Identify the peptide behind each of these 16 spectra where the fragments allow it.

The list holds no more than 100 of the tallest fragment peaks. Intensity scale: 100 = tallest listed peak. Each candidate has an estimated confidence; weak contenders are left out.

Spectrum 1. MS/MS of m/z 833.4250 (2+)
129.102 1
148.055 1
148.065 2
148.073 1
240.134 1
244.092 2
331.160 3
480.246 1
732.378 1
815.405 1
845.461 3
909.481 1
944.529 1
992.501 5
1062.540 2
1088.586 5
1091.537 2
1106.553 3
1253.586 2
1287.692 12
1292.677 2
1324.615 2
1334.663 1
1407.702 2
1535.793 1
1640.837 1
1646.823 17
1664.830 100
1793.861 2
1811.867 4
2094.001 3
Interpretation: EKDGFGSVLFSSHVR via the M+1 peak - 90%
Chemical formula: C74H113N21O23
Theoretical neutral mass: 1663.8318 Da
Taxon: Mus musculus
Order not shown by the fragments: G4-F5, G6-S7, F10-R15
Matched peaks: 732.378 y6, 845.461 y7, 944.529 y8, 1088.586 y10, 1292.677 y12, 1407.702 y13, 1535.793 y14, 240.134 b2-H2O, 1664.830 p

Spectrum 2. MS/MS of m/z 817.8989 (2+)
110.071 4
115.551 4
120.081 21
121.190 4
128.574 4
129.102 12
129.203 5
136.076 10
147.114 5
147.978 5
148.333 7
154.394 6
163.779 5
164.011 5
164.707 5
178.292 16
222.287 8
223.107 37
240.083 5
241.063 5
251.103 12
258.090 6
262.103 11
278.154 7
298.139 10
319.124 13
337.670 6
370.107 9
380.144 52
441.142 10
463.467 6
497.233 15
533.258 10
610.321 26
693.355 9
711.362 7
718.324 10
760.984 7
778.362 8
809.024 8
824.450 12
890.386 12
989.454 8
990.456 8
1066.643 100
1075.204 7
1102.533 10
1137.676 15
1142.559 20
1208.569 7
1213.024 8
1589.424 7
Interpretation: SYELPDGQVITIGNE - 99%
Chemical formula: C71H111N17O27
Theoretical neutral mass: 1633.7835 Da
Order not shown by the fragments: S1-Y2, P5-Q8, T11-I12, N14-E15
Matched peaks: 262.103 y2, 319.124 y3, 533.258 y5, 1142.559 y11, 251.103 b2, 380.144 b3, 890.386 b8, 989.454 b9, 1102.533 b10, 223.107 a2, 497.233 internal-PDGQV, 610.321 internal-PDGQVI, 136.076 imm. Y, 990.456 b9 isotope

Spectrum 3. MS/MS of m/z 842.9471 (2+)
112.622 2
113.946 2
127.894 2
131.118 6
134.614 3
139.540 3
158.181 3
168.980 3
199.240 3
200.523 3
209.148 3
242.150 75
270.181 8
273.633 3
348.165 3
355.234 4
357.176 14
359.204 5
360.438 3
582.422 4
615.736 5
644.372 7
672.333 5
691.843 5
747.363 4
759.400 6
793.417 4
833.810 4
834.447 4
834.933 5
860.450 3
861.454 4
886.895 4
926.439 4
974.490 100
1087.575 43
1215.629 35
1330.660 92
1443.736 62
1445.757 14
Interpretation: LQIDQINTDLNLER - 99%
Chemical formula: C71H121N21O26
Theoretical neutral mass: 1683.8792 Da
Taxon: Mus musculus
Order not shown by the fragments: L1-Q2, L10-R14
Matched peaks: 644.372 y5, 759.400 y6, 860.450 y7, 974.490 y8, 1087.575 y9, 1215.629 y10, 1330.660 y11, 1443.736 y12, 242.150 b2, 355.234 b3, 357.176 internal-QID

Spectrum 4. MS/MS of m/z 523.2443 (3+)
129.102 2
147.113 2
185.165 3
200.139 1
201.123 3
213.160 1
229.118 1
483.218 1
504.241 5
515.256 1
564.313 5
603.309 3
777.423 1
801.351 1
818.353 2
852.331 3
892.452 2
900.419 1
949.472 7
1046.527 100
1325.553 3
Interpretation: LVSIGAEEIVDGNAK plus an iron(III) ion in place of three protons (+52.911 Da), site not determined - 40%
Matched peaks: 147.113 y1, 504.241 y5, 603.309 y6, 213.160 b2, 852.331 b8, 129.102 y1-H2O, 200.139 y2-H2O, 201.123 y2-NH3, 185.165 a2

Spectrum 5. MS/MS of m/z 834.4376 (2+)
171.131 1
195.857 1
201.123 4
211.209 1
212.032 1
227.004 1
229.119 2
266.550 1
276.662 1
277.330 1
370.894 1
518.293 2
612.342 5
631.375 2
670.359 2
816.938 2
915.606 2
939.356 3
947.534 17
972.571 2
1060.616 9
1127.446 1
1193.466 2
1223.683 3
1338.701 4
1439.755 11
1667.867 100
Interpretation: DLTDYLMK[Carbamidomethyl]ILTER - 60%; DLTDYLM[Carbamidomethyl]KILTER - 15%
The fragments leave the site open.
Matched peaks, taking the likeliest candidate: 518.293 y4, 631.375 y5, 947.534 y7, 1060.616 y8, 1223.683 y9, 612.342 y9 2+, 1338.701 y10, 1439.755 y11, 229.119 b2, 201.123 a2, 1667.867 p

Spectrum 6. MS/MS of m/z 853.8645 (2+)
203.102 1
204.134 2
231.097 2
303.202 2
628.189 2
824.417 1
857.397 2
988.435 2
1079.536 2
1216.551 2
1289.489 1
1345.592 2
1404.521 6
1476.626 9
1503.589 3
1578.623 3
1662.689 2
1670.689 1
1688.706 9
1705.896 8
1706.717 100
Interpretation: TEMEDLMSSKDDVGK with a sodium ion in place of a proton (+21.982 Da) (unlocalised) - 40%
Matched peaks: 204.134 y2, 303.202 y3, 1079.536 y10, 1345.592 y12, 1476.626 y13, 231.097 b2, 628.189 b5, 1289.489 b11, 1404.521 b12, 1503.589 b13, 203.102 a2, 1706.717 p

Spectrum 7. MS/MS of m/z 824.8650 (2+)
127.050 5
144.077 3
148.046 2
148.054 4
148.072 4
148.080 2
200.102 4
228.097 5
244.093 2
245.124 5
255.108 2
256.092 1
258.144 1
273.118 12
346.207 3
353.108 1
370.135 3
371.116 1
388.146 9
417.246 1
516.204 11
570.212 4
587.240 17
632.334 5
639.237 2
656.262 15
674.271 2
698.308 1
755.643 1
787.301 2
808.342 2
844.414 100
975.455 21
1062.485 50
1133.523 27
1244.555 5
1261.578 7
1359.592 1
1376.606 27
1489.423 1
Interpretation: [Carbamidomethyl]-NTDQASMPDNTAAQK - 60%
Matched peaks: 346.207 y3, 417.246 y4, 632.334 y6, 844.414 y8, 975.455 y9, 1062.485 y10, 1133.523 y11, 1261.578 y12, 1376.606 y13, 273.118 b2, 388.146 b3, 516.204 b4, 587.240 b5, 674.271 b6, 258.144 y2-NH3, 1244.555 y12-NH3, 1359.592 y13-NH3, 255.108 b2-H2O, 256.092 b2-NH3, 370.135 b3-H2O, 371.116 b3-NH3, 570.212 b5-NH3, 656.262 b6-H2O, 787.301 b7-H2O, 144.077 a1, 245.124 a2, 200.102 internal-QA, 244.093 internal-DQ

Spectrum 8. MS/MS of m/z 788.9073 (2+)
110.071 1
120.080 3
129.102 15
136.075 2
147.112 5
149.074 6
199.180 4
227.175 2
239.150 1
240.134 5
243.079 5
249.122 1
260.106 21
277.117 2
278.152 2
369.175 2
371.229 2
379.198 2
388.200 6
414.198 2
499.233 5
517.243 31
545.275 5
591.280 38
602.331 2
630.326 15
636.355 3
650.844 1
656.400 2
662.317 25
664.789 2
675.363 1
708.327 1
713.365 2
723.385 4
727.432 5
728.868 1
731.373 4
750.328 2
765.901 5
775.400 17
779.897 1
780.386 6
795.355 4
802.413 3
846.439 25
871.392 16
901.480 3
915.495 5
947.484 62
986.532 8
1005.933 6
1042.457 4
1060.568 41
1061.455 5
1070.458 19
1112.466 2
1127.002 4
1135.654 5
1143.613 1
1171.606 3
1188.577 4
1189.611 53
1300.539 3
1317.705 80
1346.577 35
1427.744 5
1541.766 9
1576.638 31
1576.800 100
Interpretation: MQKEITALAPS[Formyl]TMK - 80%; MQKEITALAPST[Formyl]MK - 5%
The fragments leave the site open.
Matched peaks, taking the likeliest candidate: 147.112 y1, 278.152 y2, 379.198 y3, 591.280 y5, 662.317 y6, 775.400 y7, 846.439 y8, 947.484 y9, 1060.568 y10, 1189.611 y11, 1317.705 y12, 723.385 y13 2+, 260.106 b2, 388.200 b3, 517.243 b4, 630.326 b5, 731.373 b6, 802.413 b7, 915.495 b8, 986.532 b9, 129.102 y1-H2O, 1171.606 y11-H2O, 650.844 y12-NH3 2+, 1427.744 y13-H2O, 243.079 b2-NH3, 499.233 b4-H2O, 713.365 b6-H2O, 602.331 a5, 779.897 p-H2O 2+, 780.386 p-NH3 2+, 1576.800 p, 371.229 internal-KEI

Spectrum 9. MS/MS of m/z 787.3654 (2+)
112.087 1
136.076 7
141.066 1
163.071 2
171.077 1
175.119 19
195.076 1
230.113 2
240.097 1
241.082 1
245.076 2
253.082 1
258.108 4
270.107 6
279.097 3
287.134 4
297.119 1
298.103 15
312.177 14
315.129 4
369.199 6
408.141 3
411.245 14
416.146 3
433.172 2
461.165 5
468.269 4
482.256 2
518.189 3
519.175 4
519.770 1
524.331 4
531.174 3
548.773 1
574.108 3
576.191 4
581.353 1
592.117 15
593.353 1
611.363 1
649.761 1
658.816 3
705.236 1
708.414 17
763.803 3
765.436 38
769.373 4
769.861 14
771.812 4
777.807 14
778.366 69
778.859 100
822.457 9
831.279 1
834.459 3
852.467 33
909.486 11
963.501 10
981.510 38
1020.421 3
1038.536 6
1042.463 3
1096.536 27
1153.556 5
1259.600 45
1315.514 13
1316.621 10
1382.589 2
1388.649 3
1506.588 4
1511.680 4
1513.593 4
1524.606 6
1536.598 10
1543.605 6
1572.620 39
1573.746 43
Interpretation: QE[Carbamidomethyl]YDESGPSIVHR - 20%; [Carbamidomethyl]-QEYDESGPSIVHR - 15%
The fragments leave the site open.
Matched peaks, taking the likeliest candidate: 175.119 y1, 312.177 y2, 411.245 y3, 524.331 y4, 611.363 y5, 708.414 y6, 765.436 y7, 852.467 y8, 981.510 y9, 1096.536 y10, 548.773 y10 2+, 1259.600 y11, 315.129 b2, 593.353 y5-H2O, 834.459 y8-H2O, 963.501 y9-H2O, 482.256 y9-H2O 2+, 297.119 b2-H2O, 298.103 b2-NH3, 461.165 b3-NH3, 576.191 b4-NH3, 705.236 b5-NH3, 1382.589 b12-NH3, 287.134 a2, 778.366 p-H2O 2+, 245.076 internal-DE, 279.097 internal-YD, 408.141 internal-YDE, 112.087 imm. R-NH3, 136.076 imm. Y

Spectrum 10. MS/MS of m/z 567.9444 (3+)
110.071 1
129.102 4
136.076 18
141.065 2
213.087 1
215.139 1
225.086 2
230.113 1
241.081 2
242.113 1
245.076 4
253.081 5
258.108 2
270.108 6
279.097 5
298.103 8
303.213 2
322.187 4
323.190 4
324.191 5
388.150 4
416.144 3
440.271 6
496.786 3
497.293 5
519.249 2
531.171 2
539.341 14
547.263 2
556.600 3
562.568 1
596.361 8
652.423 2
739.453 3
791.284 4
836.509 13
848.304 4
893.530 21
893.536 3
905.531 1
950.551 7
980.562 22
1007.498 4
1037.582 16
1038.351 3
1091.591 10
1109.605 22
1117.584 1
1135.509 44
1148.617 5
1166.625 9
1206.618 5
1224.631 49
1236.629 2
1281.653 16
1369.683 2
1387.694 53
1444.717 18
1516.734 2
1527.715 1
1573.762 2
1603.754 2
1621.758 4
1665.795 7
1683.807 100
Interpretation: QEYDE[Carbamidomethyl]SGPSIVHRK - 35%; QEYD[Carbamidomethyl]ESGPSIVHRK - 30%
The fragments leave the site open.
Matched peaks, taking the likeliest candidate: 303.213 y2, 440.271 y3, 539.341 y4, 652.423 y5, 739.453 y6, 836.509 y7, 893.530 y8, 980.562 y9, 1166.625 y10, 1281.653 y11, 1444.717 y12, 1573.762 y13, 258.108 b2, 129.102 y1-H2O, 1148.617 y10-H2O, 241.081 b2-NH3, 791.284 b6-H2O, 848.304 b7-H2O, 230.113 a2, 242.113 internal-SGP, 110.071 imm. H, 136.076 imm. Y

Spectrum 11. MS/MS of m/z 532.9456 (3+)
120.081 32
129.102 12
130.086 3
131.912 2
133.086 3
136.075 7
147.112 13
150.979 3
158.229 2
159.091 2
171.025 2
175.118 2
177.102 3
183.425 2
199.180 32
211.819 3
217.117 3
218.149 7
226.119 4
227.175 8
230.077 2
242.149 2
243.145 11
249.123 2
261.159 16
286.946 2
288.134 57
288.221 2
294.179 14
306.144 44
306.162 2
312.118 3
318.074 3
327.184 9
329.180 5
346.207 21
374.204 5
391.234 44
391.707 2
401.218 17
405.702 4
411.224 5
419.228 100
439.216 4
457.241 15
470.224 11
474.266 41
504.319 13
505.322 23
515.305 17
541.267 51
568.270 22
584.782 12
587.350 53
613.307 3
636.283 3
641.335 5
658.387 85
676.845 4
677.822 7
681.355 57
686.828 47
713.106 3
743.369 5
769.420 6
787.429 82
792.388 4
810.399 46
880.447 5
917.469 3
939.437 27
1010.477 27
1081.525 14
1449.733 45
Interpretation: NKLN[Ammonia-loss]DLEEALQQAK - 70%
Matched peaks: 147.112 y1, 218.149 y2, 346.207 y3, 474.266 y4, 587.350 y5, 294.179 y5 2+, 658.387 y6, 787.429 y7, 243.145 b2, 568.270 b5, 681.355 b6, 810.399 b7, 405.702 b7 2+, 939.437 b8, 470.224 b8 2+, 1010.477 b9, 129.102 y1-H2O, 130.086 y1-NH3, 329.180 y3-NH3, 457.241 y4-NH3, 769.420 y7-H2O, 226.119 b2-NH3, 792.388 b7-H2O, 242.149 internal-LQ, 439.216 internal-LN[Ammonia-loss]DL

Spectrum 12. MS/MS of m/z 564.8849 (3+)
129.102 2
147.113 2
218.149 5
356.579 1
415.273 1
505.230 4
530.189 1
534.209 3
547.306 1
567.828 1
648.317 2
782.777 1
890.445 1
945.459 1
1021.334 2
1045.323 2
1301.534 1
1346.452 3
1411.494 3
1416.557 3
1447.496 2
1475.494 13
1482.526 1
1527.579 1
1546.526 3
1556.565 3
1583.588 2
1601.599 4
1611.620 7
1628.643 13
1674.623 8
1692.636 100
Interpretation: M[Oxidation]EDGVGC[Carbamidomethyl]LETAEEAK with a calcium ion in place of two protons (+37.947 Da); the site is not settled - 40%
Matched peaks: 147.113 y1, 218.149 y2, 648.317 y6, 890.445 y8, 1416.557 y13, 1045.323 b9, 1346.452 b12, 1475.494 b13, 1546.526 b14, 129.102 y1-H2O, 1527.579 y14-H2O, 1411.494 b13-CH4SO, 1482.526 b14-CH4SO, 1447.496 a13, 1692.636 p

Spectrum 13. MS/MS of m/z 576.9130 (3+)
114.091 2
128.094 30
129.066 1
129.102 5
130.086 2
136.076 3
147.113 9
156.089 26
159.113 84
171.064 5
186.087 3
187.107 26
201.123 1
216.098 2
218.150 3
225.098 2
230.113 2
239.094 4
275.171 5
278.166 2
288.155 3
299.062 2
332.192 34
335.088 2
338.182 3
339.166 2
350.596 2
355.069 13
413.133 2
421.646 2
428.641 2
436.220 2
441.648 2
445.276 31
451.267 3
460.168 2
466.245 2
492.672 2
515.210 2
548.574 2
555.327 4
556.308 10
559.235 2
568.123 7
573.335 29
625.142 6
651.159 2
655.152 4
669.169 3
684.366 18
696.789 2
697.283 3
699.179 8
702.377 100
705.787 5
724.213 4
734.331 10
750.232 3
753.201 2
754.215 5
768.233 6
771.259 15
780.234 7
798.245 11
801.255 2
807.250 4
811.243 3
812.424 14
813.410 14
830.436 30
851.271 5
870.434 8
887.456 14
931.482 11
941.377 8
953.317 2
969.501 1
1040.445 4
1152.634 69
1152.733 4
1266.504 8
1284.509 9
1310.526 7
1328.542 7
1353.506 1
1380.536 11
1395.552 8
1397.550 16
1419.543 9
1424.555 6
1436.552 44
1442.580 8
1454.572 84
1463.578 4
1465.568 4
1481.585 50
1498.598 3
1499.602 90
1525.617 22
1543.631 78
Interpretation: SVTNEDVTQEQLGGAK with an iron(III) ion in place of three protons (+52.911 Da) (unlocalised) - 90%
Taxon: Mus musculus
Matched peaks: 147.113 y1, 218.150 y2, 275.171 y3, 332.192 y4, 445.276 y5, 573.335 y6, 702.377 y7, 830.436 y8, 931.482 y9, 466.245 y9 2+, 187.107 b2, 288.155 b3, 699.179 b6, 798.245 b7, 1397.550 b12, 1454.572 b13, 129.102 y1-H2O, 130.086 y1-NH3, 201.123 y2-NH3, 556.308 y6-NH3, 684.366 y7-H2O, 812.424 y8-H2O, 813.410 y8-NH3, 1424.555 y13-NH3, 780.234 b7-H2O, 1436.552 b13-H2O, 159.113 a2, 129.066 internal-GA, 186.087 internal-GGA, 216.098 internal-TN, 230.113 internal-TQ

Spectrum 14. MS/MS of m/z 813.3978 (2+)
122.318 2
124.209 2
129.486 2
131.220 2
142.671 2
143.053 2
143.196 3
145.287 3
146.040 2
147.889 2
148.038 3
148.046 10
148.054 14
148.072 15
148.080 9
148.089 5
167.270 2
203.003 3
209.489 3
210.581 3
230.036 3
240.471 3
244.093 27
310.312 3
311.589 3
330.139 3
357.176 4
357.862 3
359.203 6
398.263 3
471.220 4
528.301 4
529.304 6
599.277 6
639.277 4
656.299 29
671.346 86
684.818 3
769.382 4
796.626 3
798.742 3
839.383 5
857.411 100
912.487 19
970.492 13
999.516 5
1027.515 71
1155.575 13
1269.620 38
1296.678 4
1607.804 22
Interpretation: [Carbamidomethyl]-ADLNQGIGEPQSPSR - 65%; AD[Carbamidomethyl]LNQGIGEPQSPSR - 10%
The fragments leave the site open.
Matched peaks, taking the likeliest candidate: 359.203 y3, 671.346 y6, 857.411 y8, 970.492 y9, 1027.515 y10, 1155.575 y11, 1269.620 y12, 244.093 b2, 357.176 b3, 471.220 b4, 599.277 b5, 656.299 b6, 769.382 b7, 639.277 b6-NH3

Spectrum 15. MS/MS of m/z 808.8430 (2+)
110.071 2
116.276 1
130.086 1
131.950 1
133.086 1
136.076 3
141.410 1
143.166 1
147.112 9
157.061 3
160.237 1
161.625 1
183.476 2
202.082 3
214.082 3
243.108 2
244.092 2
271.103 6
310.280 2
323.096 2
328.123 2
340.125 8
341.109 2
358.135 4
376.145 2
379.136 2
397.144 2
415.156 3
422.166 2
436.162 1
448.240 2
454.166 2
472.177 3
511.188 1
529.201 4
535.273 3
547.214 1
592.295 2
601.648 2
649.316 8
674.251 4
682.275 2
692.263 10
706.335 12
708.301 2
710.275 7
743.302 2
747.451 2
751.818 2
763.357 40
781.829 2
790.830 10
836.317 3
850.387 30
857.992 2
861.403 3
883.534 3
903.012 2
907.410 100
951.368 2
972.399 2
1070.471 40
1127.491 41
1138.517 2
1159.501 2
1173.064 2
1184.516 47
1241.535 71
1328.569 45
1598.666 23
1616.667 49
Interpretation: GGSSSGGGYGSGGGGSS[Formyl]SVK - 45%; GGSSSGGGYGSGGGGSSS[Formyl]VK - 45%
The fragments leave the site open.
Taxon: Homo sapiens
Matched peaks, taking the likeliest candidate: 147.112 y1, 448.240 y4, 535.273 y5, 592.295 y6, 649.316 y7, 706.335 y8, 763.357 y9, 850.387 y10, 907.410 y11, 1070.471 y12, 1127.491 y13, 1184.516 y14, 1241.535 y15, 1328.569 y16, 708.301 y17 2+, 751.818 y18 2+, 202.082 b3, 376.145 b5, 547.214 b8, 710.275 b9, 130.086 y1-NH3, 743.302 y18-NH3 2+, 271.103 b4-H2O, 358.135 b5-H2O, 415.156 b6-H2O, 472.177 b7-H2O, 529.201 b8-H2O, 692.263 b9-H2O, 836.317 b11-H2O, 682.275 a9, 1616.667 p, 136.076 imm. Y

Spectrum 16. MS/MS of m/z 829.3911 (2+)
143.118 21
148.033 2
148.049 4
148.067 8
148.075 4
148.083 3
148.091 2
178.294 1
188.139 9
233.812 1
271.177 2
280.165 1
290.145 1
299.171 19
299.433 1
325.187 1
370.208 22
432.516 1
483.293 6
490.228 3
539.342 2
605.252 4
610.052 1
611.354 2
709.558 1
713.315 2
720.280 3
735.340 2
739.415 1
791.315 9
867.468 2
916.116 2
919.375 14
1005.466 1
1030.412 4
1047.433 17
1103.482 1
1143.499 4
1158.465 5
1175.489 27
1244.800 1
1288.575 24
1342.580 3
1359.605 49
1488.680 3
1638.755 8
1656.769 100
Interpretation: [Carbamidomethyl]-IQALQQQADDAEDR - 65%
Matched peaks: 290.145 y2, 490.228 y4, 605.252 y5, 720.280 y6, 791.315 y7, 919.375 y8, 1047.433 y9, 1175.489 y10, 1288.575 y11, 1359.605 y12, 299.171 b2, 370.208 b3, 483.293 b4, 611.354 b5, 739.415 b6, 867.468 b7, 1030.412 y9-NH3, 1158.465 y10-NH3, 1342.580 y12-NH3, 735.340 y13-H2O 2+, 143.118 a1, 271.177 a2

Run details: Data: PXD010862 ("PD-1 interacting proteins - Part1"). Species sampled: Mus musculus. Proteolysis: trypsin. The peptides were measured on Orbitrap Fusion Lumos. The peak lists were processed by MaxQuant, which moves fragments of known charge to their 1+ m/z.